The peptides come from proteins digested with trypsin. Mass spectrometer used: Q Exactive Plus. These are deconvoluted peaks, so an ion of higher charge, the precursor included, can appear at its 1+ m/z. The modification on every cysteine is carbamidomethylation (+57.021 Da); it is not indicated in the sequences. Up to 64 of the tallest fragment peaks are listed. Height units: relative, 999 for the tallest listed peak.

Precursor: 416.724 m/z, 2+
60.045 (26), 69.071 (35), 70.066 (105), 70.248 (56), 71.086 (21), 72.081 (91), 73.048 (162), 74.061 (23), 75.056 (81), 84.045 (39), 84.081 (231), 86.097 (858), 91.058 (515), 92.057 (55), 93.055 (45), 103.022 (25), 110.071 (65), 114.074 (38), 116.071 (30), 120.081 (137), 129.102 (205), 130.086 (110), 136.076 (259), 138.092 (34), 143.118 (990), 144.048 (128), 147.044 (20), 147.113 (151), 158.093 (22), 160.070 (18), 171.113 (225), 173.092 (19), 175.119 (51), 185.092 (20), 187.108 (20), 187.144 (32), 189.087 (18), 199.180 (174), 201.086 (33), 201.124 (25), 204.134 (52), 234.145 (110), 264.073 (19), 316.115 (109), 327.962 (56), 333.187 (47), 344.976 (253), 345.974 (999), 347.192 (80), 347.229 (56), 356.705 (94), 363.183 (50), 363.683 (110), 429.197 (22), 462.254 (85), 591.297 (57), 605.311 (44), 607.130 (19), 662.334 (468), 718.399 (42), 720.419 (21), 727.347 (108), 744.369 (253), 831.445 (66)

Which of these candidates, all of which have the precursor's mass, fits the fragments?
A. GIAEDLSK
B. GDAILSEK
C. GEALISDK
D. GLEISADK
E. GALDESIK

It is A, GIAEDLSK. How many b and y ions match? 7 for A, 2 for B, 2 for C, 3 for D and 3 for E.

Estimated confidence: firm, 99%
Peak labels: 143.118 a2, 86.097 Imm-L/I, 662.334 y6, 84.081 Imm-K-17, 171.113 b2, 129.102 y1-18, 147.113 y1, 130.086 y1-17, 234.145 y2, 316.115 AED internal, 462.254 y4, 591.297 y5, 347.229 y3, 84.045 Imm-E-18, 60.045 Imm-S, 429.197 IAED internal